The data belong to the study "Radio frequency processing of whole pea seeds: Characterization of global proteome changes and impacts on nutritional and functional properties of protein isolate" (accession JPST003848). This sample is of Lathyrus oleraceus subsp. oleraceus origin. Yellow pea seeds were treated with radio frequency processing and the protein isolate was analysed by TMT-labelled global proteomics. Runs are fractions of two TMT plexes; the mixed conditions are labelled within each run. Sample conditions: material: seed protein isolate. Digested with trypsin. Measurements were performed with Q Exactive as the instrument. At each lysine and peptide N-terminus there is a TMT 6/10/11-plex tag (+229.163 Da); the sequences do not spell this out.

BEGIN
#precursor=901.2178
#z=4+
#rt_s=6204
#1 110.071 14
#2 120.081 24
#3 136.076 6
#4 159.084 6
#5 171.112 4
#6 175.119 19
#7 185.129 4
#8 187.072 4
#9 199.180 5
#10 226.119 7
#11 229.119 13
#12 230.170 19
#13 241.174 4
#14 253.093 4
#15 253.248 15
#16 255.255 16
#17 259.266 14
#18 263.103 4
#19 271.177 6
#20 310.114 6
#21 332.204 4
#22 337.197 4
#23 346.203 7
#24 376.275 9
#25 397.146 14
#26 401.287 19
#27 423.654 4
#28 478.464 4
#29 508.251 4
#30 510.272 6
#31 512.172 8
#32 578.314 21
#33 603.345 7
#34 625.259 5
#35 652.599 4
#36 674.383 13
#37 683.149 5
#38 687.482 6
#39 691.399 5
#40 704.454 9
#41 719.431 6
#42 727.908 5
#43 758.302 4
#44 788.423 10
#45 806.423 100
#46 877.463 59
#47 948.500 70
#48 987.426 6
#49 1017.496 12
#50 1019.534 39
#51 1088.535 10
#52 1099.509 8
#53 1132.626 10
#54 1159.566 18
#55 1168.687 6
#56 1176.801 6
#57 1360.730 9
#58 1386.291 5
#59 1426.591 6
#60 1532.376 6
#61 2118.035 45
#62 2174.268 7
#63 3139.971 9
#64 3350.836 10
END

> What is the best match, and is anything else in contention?
FGGSIDAAAILDFVDSGHDLIVAADNNASDLIR (firm)

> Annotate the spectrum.
110.071 imm. H, 120.081 imm. F, 171.112 int(VA), 175.119 y1, 185.129 int(AI), 187.072 int(DA), 229.119 int(ID), 230.170 intact tag, 253.093 int(HD), 263.103 int(DF), 271.177 y2-NH3, 310.114 int(GHD), 397.146 int(DSGH), 401.287 y3, 578.314 b4, 603.345 y5, 674.383 y6, 691.399 b5, 788.423 y7, 806.423 b6, 877.463 b7, 948.500 b8, 1017.496 y9, 1019.534 b9, 1088.535 y10, 1132.626 b10, 1159.566 y11, 1360.730 b12, 2118.035 b19

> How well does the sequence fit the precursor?
Using the theoretical m/z of 901.2139, one obtains an error of +4.4 ppm.

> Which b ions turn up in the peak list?
b4, b5, b6, b7, b8, b9, b10, b12 and b19.

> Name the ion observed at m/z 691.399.
What appears at m/z 691.399 is b5, namely the first 5 residues (FGGSI), charge 1+.

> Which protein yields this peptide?
Dolichyl-diphosphooligosaccharide--protein glycosyltransferase 48 kDa subunit (KIW84_074332, A0A9D4VS27, Pisum sativum), residues 89 to 121.